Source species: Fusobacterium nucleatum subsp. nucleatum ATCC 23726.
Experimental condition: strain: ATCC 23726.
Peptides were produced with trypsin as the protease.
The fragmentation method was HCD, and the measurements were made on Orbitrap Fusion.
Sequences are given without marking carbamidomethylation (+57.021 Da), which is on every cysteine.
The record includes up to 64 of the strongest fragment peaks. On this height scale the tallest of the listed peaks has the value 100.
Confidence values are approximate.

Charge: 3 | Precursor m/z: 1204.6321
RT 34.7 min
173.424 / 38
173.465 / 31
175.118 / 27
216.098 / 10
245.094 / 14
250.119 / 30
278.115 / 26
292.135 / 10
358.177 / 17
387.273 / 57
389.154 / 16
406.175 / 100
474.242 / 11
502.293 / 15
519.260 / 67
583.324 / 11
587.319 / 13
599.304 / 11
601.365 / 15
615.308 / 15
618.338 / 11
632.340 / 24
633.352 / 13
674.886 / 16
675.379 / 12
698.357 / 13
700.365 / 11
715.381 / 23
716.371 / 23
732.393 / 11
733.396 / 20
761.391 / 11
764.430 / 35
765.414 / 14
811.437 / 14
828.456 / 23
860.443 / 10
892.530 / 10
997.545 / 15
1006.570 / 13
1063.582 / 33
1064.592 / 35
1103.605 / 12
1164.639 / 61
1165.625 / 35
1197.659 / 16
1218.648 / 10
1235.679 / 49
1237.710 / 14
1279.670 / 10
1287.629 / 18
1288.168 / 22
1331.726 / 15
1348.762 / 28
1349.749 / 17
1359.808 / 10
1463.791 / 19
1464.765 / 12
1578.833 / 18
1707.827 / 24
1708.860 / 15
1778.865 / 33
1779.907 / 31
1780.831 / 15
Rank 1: NYQLLTLKPM[Oxidation]IFAANVAEDDLATGNKYVDLVR - 99%
PTMs: oxidation on M10
Molecular formula: C162H259N41O50S
Monoisotopic mass: 3610.8705 Da
Precursor error: +1.1 ppm
Explained intensity: 65%
Cleavages seen: 22 of 31
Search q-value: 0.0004
Source protein: Ribosome-binding ATPase YchF (ychF, D5RB30)
Organism: Fusobacterium nucleatum
Neutral mass: 3610.874 Da
Labelled peaks: 175.118 -> y1; 245.094 -> internal PM[Oxidation]; 250.119 -> a2; 278.115 -> b2; 358.177 -> internal PM[Oxidation]I; 387.273 -> y3; 406.175 -> b3; 502.293 -> y4; 519.260 -> b4; 601.365 -> y5; 615.308 -> b5-NH3; 618.338 -> y11^2+; 632.340 -> b5; 674.886 -> y12^2+; 715.381 -> b6-H2O; 716.371 -> b6-NH3; 732.393 -> y13^2+; 733.396 -> b6; 764.430 -> y6; 828.456 -> b7-H2O; 892.530 -> y7; 1006.570 -> y8; 1063.582 -> y9; 1064.592 -> y9 13C; 1164.639 -> y10; 1218.648 -> b10; 1235.679 -> y11; 1331.726 -> b11; 1348.762 -> y12; 1463.791 -> y13; 1578.833 -> y14; 1707.827 -> y15; 1778.865 -> y16